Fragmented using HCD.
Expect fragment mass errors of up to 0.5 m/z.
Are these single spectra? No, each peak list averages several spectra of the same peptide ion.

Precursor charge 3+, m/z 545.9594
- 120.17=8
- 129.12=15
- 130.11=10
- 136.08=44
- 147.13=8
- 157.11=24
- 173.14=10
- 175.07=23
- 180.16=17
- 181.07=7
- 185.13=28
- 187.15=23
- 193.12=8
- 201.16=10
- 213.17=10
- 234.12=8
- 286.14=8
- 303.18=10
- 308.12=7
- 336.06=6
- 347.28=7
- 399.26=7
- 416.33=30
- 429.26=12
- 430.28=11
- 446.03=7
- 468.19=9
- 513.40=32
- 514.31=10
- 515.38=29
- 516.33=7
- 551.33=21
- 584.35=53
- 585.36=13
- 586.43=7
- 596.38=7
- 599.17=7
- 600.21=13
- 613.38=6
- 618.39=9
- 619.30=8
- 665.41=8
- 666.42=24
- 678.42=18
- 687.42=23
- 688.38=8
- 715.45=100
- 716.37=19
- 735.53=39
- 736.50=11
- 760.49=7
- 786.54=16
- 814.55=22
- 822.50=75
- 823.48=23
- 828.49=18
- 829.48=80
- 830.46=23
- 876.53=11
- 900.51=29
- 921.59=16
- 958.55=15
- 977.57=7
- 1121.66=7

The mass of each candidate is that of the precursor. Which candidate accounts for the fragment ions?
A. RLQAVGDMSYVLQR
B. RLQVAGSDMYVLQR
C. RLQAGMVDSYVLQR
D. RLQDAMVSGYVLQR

It is D, RLQDAMVSGYVLQR. The matched b and y ions number 9 for A, 8 for B, 9 for C and 15 for D.

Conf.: 99%
Identified fragments: a1 = 129.12, imm(Y) = 136.08, y1-18 = 157.11, y1 = 175.07, y2-17 = 286.14, y2 = 303.18, y3 = 416.33, b4 = 513.40, b4+i = 514.31, y4 = 515.38, y4+i = 516.33, b5 = 584.35, b5+i = 585.36, y5 = 678.42, a6 = 687.42, b6 = 715.45, b6+i = 716.37, y6 = 735.53, y6+i = 736.50, b7 = 814.55, y7 = 822.50, y7+i = 823.48, y8 = 921.59, b9 = 958.55, b10 = 1121.66